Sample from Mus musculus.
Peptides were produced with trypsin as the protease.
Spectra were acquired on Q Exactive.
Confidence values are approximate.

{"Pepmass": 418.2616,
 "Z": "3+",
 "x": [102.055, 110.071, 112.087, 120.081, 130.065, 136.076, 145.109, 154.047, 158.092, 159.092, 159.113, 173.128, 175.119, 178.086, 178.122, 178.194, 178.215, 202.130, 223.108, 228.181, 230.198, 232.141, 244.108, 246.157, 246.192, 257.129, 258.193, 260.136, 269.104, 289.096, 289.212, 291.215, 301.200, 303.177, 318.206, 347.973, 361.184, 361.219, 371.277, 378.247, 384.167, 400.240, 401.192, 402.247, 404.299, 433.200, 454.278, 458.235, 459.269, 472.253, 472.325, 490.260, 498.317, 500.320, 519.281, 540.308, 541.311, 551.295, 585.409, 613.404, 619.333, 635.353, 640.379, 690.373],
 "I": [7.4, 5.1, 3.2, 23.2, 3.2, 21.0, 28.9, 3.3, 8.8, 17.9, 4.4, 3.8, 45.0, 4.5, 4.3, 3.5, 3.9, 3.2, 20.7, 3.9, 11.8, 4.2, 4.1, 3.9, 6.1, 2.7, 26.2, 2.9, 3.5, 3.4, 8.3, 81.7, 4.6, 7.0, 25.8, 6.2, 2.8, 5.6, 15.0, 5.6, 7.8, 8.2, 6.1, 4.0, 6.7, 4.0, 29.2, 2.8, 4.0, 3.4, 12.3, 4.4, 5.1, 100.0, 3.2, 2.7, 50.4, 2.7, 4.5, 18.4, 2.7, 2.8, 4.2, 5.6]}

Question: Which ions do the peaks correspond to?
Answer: 291.215 = y1 +K(itraq4), 454.278 = y2 +Y, 541.311 = y3 +S, 640.379 = y4 +V, 258.193 = b1 +(itraq4)-L, 371.277 = b2 +L, 500.320 = b3 +E, 613.404 = b4 +I, 230.198 = a1, 472.325 = a3, 585.409 = a4, 102.055 = immonium E, 136.076 = immonium Y, 145.109 = whole tag

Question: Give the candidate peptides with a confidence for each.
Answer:
1. (itraq4)-LLEIVSYK(itraq4) [0.99]